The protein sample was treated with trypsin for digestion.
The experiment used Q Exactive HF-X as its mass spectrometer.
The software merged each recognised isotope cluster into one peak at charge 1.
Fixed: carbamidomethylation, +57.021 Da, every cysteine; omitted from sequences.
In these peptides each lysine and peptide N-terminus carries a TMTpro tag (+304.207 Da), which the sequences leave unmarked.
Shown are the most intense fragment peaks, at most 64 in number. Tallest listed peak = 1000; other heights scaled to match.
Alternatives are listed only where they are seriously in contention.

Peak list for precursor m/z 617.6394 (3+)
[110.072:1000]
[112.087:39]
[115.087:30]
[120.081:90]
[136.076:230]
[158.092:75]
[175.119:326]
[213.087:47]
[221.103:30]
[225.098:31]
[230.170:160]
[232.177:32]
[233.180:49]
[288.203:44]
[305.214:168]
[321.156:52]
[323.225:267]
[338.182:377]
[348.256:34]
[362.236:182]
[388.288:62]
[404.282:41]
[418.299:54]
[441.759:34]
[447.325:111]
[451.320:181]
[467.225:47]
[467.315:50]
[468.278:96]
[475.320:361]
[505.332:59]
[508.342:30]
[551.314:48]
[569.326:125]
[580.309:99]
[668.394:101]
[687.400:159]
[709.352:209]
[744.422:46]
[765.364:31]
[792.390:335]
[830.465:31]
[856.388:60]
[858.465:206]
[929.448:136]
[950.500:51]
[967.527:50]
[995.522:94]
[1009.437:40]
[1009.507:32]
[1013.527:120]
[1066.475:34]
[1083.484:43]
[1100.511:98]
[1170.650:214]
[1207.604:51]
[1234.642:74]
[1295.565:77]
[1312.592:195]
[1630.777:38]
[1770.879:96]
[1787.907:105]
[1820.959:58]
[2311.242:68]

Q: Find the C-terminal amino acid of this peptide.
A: Residue: arginine (R).

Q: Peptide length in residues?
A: The peptide has 13 residues.

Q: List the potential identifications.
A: GIPDGNHM[Oxidation]ELEYR
Confidence: secure

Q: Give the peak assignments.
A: 175.12 is y1 +R, 338.18 is y2 +Y, 467.23 is y3 +E, 580.31 is y4 +L, 709.35 is y5 +E, 856.39 is y6 +M[Oxidation], 362.24 is b1 +G, 475.32 is b2 +I, 687.40 is b4 +PD, 744.42 is b5 +G, 858.47 is b6 +N, 995.52 is b7 +H, 158.09 is y1-NH3, 321.16 is y2-NH3, 792.39 is y6-CH4SO, 929.45 is y7-CH4SO, 1100.51 is y9-CH4SO, 1312.59 is y11-CH4SO, 1207.60 is b9-CH4SO, 447.33 is a2, 830.47 is a6, 967.53 is a7, 213.09 is int(PD), 110.07 is imm. H, 112.09 is imm. R-NH3, 136.08 is imm. Y, 305.21 is whole tag

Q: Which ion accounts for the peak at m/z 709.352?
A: mz=709.352; ion=y5; description=the last 5 residues (ELEYR), charge 1+

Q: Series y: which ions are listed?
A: y1, y2, y3, y4, y5 and y6.